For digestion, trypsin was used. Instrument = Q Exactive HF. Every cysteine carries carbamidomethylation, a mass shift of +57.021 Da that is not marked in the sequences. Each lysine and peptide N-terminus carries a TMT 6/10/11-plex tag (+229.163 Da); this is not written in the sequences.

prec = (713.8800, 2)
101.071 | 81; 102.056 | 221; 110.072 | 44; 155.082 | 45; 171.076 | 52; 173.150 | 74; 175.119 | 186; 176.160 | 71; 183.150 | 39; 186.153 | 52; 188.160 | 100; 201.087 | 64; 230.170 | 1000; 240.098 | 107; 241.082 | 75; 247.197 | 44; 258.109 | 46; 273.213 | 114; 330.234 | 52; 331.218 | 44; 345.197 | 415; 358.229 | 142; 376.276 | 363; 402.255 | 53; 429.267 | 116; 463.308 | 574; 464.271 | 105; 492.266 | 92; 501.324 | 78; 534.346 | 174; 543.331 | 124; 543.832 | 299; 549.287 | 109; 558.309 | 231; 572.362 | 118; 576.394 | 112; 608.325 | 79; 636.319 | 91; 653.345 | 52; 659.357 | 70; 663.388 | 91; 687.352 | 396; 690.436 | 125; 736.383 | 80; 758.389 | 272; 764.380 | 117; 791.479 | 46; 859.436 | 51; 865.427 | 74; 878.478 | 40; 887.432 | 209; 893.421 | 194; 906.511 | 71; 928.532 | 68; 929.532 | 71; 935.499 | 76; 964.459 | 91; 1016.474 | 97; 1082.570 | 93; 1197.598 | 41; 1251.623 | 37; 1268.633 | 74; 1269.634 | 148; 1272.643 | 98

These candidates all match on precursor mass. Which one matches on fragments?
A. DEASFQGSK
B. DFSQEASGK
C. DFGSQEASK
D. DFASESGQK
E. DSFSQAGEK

C, namely DFGSQEASK. b and y ion matches: 5 for A, 5 for B, 14 for C, 5 for D and 4 for E.

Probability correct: 90%
What each peak is: 101.07 imm. Q, 102.06 imm. E, 230.17 whole tag, 345.20 b1, 376.28 y1, 463.31 y2, 464.27 a2, 492.27 b2, 534.35 y3, 549.29 b3, 608.33 a4, 636.32 b4, 663.39 y4, 736.38 a5, 764.38 b5, 865.43 a6, 878.48 y6, 893.42 b6, 935.50 y7, 964.46 b7, 1082.57 y8